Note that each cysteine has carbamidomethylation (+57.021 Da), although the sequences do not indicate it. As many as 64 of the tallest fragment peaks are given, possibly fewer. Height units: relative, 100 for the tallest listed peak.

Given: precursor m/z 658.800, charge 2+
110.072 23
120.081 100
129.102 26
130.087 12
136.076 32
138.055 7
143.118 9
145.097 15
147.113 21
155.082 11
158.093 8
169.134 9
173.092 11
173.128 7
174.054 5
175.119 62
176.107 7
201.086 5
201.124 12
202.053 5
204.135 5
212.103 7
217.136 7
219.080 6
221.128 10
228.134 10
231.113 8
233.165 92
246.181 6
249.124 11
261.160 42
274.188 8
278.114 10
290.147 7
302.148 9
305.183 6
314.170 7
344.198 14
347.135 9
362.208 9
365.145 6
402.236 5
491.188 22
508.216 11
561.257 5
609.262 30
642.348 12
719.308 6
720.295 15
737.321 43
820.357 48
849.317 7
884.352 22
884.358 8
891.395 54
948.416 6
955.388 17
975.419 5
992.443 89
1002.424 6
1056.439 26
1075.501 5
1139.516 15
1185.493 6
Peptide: IFTAM[+15.9949]QTW[+31.9898]DR
Estimated confidence: good, 90%
Modifications: oxidation on M5 and dioxidation on W8
Calculated monoisotopic mass: 1315.5867 Da
Explained intensity: 70%
Backbone bonds with an ion: 8 of 9
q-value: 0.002
What each peak is:
110.072 23 unassigned
120.081 100 F immonium
129.102 26 unassigned
130.087 12 unassigned
136.076 32 unassigned
138.055 7 unassigned
143.118 9 unassigned
145.097 15 internal-TA-CO
147.113 21 unassigned
155.082 11 internal-TA-H2O
158.093 8 y1-NH3
169.134 9 unassigned
173.092 11 internal-TA
173.128 7 unassigned
174.054 5 unassigned
175.119 62 y1
176.107 7 unassigned
201.086 5 unassigned
201.124 12 unassigned
202.053 5 unassigned
204.135 5 unassigned
212.103 7 unassigned
217.136 7 unassigned
219.080 6 internal-AM[+15.9949]
221.128 10 internal-FT-CO
228.134 10 unassigned
231.113 8 internal-FT-H2O
233.165 92 a2
246.181 6 unassigned
249.124 11 internal-FT
261.160 42 b2
274.188 8 unassigned
278.114 10 unassigned
290.147 7 y2
302.148 9 unassigned
305.183 6 unassigned
314.170 7 unassigned
344.198 14 b3-H2O
347.135 9 unassigned
362.208 9 b3
365.145 6 unassigned
402.236 5 unassigned
491.188 22 y3-NH3
508.216 11 y3
561.257 5 unassigned
609.262 30 y4
642.348 12 unassigned
719.308 6 y5-H2O
720.295 15 y5-NH3
737.321 43 y5
820.357 48 y6-CH4SO
849.317 7 unassigned
884.352 22 unassigned
884.358 8 y6
891.395 54 y7-CH4SO
948.416 6 unassigned
955.388 17 y7
975.419 5 unassigned
992.443 89 y8-CH4SO
1002.424 6 unassigned
1056.439 26 y8
1075.501 5 unassigned
1139.516 15 y9-CH4SO
1185.493 6 y9-H2O

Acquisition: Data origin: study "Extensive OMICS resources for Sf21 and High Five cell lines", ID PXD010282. The study's record names Spodoptera frugiperda and Trichoplusia ni. Conditions of this sample: strain: Sf21; material: cells; extract: tryptic peptides, high pH reversed-phase prefractionated; method: MaxQuant Andromeda peak list, HCD FTMS. The protease here was trypsin. The peak lists were processed by MaxQuant, which moves fragments of known charge to their 1+ m/z.